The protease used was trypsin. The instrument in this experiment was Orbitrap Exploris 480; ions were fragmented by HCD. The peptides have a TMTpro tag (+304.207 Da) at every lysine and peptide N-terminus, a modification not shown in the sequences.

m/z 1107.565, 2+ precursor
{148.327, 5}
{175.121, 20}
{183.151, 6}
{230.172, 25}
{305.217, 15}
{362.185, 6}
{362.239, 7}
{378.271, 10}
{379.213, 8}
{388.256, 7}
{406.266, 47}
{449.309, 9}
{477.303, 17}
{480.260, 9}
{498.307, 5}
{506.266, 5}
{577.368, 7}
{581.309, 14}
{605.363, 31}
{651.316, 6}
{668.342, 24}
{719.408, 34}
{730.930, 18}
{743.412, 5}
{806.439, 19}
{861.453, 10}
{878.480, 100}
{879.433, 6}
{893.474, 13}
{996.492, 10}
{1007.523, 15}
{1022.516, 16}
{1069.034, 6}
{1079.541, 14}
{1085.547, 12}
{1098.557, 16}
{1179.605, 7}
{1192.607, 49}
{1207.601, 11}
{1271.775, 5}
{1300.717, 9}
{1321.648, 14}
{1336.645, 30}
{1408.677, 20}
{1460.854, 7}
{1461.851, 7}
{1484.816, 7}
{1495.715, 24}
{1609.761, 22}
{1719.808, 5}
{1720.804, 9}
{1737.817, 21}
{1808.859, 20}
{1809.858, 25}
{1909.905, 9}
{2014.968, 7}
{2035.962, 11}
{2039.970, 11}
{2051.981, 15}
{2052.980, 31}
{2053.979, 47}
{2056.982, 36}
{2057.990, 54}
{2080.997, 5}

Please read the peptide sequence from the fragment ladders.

Charge 2+ and m/z 1107.565 put the neutral mass of the precursor at 2213.115 Da.

Series: y; read from: C-terminus; start: water plus a proton (19.018):
y1 175.121: +156.103 = R
y3 379.213: +204.092 = possibly F + G (order not shown)
y4 480.260: +101.047 = T
y5 581.309: +101.049 = T
y6 668.342: +87.033 = S
y8 878.480: +210.138 = possibly L/I + P (order not shown)
y9 1007.523: +129.043 = E
y11 1192.607: +185.084 = possibly A + N, or G + Q (order not shown)
y12 1321.648: +129.041 = E
y13 1408.677: +87.029 = S
y14 1495.715: +87.038 = S
y15 1609.761: +114.046 = N
y16 1737.817: +128.056 = Q
y17 1808.859: +71.042 = A
Gap between the last y ion and the whole peptide (MH+): 405.26 = T with the terminal +304.21

In the b series, reading runs from the N-terminus and begins at a proton (1.007):
b1 406.266: +405.259 = T with the terminal +304.21
b2 477.303: +71.037 = A
b3 605.363: +128.060 = Q
b4 719.408: +114.045 = N
b5 806.439: +87.031 = S
b6 893.474: +87.035 = S
b7 1022.516: +129.042 = E
b8 1079.541: +57.025 = G
b9 1207.601: +128.060 = Q
b10 1336.645: +129.044 = E

The steps fix TAQNSSEGQE{210.138}STT{204.092}R, where a mass stands for residues that they leave open.

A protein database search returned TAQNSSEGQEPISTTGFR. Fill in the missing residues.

The gap of 210.138 is PI, calculated 210.137.
The gap of 204.092 is GF, calculated 204.090.
Calculated mass 2213.088 Da; observed 2213.115 Da.

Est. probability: 99%
Identified fragments:
y1	175.121
cleaved tag	305.217
y3-NH3	362.185
a1	378.271
y3	379.213
b1	406.266
a2	449.309
b2	477.303
y4	480.260
a3	577.368
y5	581.309
b3	605.363
y6-NH3	651.316
y6	668.342
b4	719.408
b5	806.439
y8-NH3	861.453
y8	878.480
b6	893.474
y9	1007.523
b7	1022.516
b8	1079.541
prec-H2O²⁺	1098.557
a9	1179.605
y11	1192.607
b9	1207.601
y12	1321.648
b10	1336.645
y13	1408.677
y14	1495.715
y15	1609.761
y16-H2O	1719.808
y16-NH3	1720.804
y16	1737.817
y17	1808.859
y17 iso1	1809.858